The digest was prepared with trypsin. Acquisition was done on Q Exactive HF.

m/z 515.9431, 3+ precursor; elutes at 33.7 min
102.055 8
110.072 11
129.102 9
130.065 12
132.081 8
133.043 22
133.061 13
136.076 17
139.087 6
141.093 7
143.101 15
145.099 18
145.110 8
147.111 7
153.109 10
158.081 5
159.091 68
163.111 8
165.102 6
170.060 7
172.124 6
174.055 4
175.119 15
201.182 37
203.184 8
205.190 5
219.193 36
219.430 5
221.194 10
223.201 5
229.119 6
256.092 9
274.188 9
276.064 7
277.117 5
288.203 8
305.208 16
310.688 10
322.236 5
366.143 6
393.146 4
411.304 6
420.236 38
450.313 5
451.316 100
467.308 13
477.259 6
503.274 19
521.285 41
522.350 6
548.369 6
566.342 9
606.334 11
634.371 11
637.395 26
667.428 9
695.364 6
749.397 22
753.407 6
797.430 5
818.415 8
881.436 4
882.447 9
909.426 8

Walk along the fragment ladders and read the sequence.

A neutral mass of 1544.807 Da follows from the precursor at m/z 515.9431 with charge 3+.

y fragments, read from the C-terminus, starting with one water and one proton (19.018):
y1 451.316: +432.298 = K(+304.21)
y2 637.395: +186.079 = W
y3 797.430: +160.035 = C(+57.02)
Last y ion to MH+: 748.38 = an unassigned stretch

b ions, from the N-terminus, starting at a proton (1.007):
b1 420.236: +419.229 = possibly D, after taking off the terminal +304.21
b2 521.285: +101.049 = T
b3 634.371: +113.086 = L/I
b4 749.397: +115.026 = D
b5 909.426: +160.029 = C(+57.02)
Gap between the last b ion and the whole peptide (MH+, less water): 618.38 = possibly K(+304.21) + W (order not shown)

Putting the steps together: [419.229]TLDC(cam)WK(itraq8). This is not a full sequence. Read L as L or I.

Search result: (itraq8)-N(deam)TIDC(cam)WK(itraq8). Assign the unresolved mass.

419.229: (itraq8)-N(deam), 419.232 by calculation
The peptide's calculated mass is 1544.812 Da.

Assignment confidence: very high
Identified fragments:
451.316  y1
637.395  y2
797.430  y3
420.236  b1
521.285  b2
634.371  b3
749.397  b4
909.426  b5
310.688  y2-17^2
503.274  b2-18
881.436  a5
229.119  ID internal
276.064  DC(cam) internal
133.043  Imm-C(cam)
159.091  Imm-W